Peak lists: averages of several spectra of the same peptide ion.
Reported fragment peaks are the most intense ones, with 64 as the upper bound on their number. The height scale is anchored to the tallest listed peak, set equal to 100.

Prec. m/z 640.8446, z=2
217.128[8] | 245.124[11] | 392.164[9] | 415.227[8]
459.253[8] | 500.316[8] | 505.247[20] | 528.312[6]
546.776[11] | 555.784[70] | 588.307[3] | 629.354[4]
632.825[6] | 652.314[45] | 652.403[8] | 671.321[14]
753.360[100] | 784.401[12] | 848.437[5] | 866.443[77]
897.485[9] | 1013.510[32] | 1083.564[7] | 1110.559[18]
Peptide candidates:
  GLPFLTFIC[+57.0215]GR (99%)
Share of listed intensity explained: 88%
Residues the ladder does not order: G1-L2, C9-R11
Assignments: y6 at 753.360, y7 at 866.443, y9++ at 555.784, y5 at 652.314, y8 at 1013.510, y4 at 505.247, y9 at 1110.559, y9-H2O++ at 546.776, PF internal at 245.124, y3 at 392.164, b4 at 415.227, PF-CO internal at 217.128, PFLT internal at 459.253, a5 at 500.316, b5 at 528.312, y7-H2O at 848.437, b6 at 629.354

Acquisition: Sample organism: Zea mays. MS/MS fragmentation: CID.